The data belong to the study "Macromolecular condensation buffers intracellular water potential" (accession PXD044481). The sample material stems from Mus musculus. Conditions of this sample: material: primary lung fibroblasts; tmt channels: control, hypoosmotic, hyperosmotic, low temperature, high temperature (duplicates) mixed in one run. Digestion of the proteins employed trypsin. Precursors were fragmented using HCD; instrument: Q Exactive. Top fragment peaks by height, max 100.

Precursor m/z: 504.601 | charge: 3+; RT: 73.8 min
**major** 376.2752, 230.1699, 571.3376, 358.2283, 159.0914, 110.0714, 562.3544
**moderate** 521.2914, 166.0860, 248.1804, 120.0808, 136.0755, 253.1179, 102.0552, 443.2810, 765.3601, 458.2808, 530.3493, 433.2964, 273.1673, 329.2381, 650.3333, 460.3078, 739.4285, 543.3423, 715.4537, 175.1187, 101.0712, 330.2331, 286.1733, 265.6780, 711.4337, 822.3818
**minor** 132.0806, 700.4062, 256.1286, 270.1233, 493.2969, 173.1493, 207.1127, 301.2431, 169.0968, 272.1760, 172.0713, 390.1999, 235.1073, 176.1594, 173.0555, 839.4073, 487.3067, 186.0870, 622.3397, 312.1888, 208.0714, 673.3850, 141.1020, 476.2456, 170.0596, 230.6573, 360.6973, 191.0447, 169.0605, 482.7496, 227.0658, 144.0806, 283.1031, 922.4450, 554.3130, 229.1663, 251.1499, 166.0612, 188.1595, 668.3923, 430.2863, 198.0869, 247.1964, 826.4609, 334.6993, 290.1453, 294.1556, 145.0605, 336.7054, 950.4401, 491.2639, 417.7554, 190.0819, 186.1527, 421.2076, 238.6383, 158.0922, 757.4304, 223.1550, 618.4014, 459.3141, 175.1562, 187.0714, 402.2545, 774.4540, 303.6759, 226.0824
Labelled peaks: {"y1 +K(+229.16)": 376.2752, "y2 +W": 562.3544, "b1 +(+229.16)-Q": 358.2283, "b2 +Y": 521.2914, "b3 +E": 650.3333, "b4 +D": 765.3601, "b5 +G": 822.3818, "b6 +Q": 950.4401, "y2-NH3^2": 273.1673, "y3-NH3": 673.3850, "a1": 330.2331, "a2": 493.2969, "a3": 622.3397, "a6": 922.4450, "immonium Q": 101.0712, "immonium E": 102.0552, "immonium Y": 136.0755, "immonium W": 159.0914, "whole tag": 230.1699}
Peptide matches: {"(+229.16)-QYEDGQWK(+229.16)": "near certain, 99%"}
PTMs: a TMT 6/10/11-plex tag on the N-terminus and a TMT 6/10/11-plex tag on K8
Elemental formula: C63[13C]8H104N14[15N]2O20
Share of listed intensity explained: 41%
Bonds covered: 7 of 7
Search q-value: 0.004
Measured neutral mass: 1510.781 Da
Residues whose order the peaks leave open: none